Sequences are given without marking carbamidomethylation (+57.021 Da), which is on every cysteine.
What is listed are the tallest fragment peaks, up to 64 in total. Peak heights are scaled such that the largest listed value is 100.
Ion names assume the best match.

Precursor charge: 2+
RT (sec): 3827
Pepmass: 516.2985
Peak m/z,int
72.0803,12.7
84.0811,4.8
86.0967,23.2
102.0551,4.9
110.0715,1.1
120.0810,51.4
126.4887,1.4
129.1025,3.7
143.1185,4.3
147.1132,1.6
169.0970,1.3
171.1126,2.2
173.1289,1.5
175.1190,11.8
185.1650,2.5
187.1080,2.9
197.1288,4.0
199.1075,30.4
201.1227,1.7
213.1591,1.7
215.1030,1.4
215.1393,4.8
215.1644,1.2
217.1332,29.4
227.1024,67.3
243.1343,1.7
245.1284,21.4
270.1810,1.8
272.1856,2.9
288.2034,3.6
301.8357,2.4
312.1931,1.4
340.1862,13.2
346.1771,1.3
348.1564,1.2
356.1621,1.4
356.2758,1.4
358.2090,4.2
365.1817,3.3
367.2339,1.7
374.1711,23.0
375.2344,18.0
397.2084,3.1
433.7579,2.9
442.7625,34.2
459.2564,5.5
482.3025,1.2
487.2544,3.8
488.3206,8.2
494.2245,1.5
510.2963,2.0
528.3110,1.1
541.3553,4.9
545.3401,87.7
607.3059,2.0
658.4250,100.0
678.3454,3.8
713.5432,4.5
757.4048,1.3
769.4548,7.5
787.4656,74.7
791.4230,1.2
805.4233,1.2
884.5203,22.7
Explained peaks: 175.12 y1, 288.20 y2, 375.23 y3, 488.32 y4, 545.34 y5, 658.43 y6, 787.47 y7, 884.52 y8, 442.76 y8^2, 245.13 b2, 374.17 b3, 487.25 b4, 358.21 y3-NH3, 528.31 y5-NH3, 769.45 y7-H2O, 433.76 y8-H2O^2, 356.16 b3-H2O, 217.13 a2, 346.18 a3, 143.12 IG-CO internal, 171.11 IG internal, 173.13 IS-CO internal, 199.11 PE-CO internal, 201.12 IS internal, 215.14 EI-CO internal, 227.10 PE internal, 243.13 EI internal, 340.19 PEI internal, 397.21 PEIG internal, 510.30 PEIGI internal, 86.10 Imm-L/I, 102.06 Imm-E, 120.08 Imm-F
Peptide call: FPEIGISLR, 99%
Elemental formula: C48H78N12O13
Monoisotopic mass: 1030.5811 Da
Precursor error: +1.3 ppm
Cleavages seen: 8 of 8
Protein match: CN hydrolase domain-containing protein (SMACR_08993, A0A8S8ZXK7)
Protein's organism: Sordaria macrospora
Precursor neutral mass: 1030.582 Da
Order not shown by the fragments: none

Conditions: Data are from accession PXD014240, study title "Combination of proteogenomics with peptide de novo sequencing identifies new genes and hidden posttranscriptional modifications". Taxon: Sordaria macrospora. For digestion, trypsin was used.